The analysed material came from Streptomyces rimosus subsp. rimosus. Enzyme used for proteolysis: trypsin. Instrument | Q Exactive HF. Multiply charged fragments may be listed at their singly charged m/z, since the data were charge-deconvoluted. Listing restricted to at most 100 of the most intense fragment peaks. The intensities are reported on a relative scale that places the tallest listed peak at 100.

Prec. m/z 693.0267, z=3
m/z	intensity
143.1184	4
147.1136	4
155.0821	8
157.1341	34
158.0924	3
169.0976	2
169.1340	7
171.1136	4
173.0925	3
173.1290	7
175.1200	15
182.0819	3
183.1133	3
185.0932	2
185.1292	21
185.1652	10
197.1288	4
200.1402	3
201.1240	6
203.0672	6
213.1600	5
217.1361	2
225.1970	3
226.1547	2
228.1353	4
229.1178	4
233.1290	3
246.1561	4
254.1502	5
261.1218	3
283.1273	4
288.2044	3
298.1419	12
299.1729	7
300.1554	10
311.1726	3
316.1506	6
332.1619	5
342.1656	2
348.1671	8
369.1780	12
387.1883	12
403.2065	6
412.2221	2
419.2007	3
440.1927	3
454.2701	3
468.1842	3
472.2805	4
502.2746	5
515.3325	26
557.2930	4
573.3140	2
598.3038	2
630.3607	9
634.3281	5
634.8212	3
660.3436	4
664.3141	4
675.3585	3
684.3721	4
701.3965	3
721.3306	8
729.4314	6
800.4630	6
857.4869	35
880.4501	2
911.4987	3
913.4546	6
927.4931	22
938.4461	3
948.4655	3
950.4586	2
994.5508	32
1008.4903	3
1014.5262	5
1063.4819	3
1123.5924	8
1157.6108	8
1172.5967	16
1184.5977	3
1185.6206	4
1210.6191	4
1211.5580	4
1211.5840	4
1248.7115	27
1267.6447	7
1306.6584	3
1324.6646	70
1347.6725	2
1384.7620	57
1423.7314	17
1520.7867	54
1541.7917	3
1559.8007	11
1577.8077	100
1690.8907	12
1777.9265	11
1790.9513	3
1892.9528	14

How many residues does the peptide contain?
The peptide has 22 residues.

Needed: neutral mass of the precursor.
The m/z less the proton mass (1.00728), all multiplied by 3, is 2076.058 Da.

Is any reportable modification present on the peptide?
Nope.

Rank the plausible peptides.
1. ALDSLGPVGGSEHGAVDGAVLR - 0.99

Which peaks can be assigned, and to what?
1577.8077,y(17)
1324.6646,y(14)
1520.7867,y(16)
857.4869,y(9)
157.1341,a(2)
994.5508,y(10)
515.3325,y(5)
185.1292,b(2)
1423.7314,y(15)
175.1200,y(1)
1892.9528,y(20)
1690.8907,y(18)
369.1780,b(4)-H2O
387.1883,b(4)
298.1419,internal-LDS-H2O
1777.9265,y(19)
1559.8007,y(17)-H2O
185.1652,internal-VL-CO
300.1554,b(3)
630.3607,y(6)
1123.5924,y(11)
155.0821,internal-GP
173.1290,internal-SL-CO
1267.6447,y(13)
169.1340,internal-PV-CO
800.4630,y(8)
316.1506,internal-LDS
729.4314,y(7)
203.0672,internal-DS
201.1240,internal-SL
634.3281,y(13)++
254.1502,internal-GPV
213.1600,internal-VL
228.1353,internal-GAV
143.1184,internal-LG-CO
1210.6191,y(12)
229.1178,internal-LD
197.1288,internal-PV
557.2930,b(6)
171.1136,internal-LG
311.1726,internal-GPVG
183.1133,internal-SL-H2O
288.2044,y(2)
1306.6584,y(14)-H2O
158.0924,y(1)-NH3

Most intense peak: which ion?
It is y(17) at m/z 1577.8077: the last 17 residues (GPVGGSEHGAVDGAVLR), charge 1+.

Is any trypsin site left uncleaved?
Count: 0.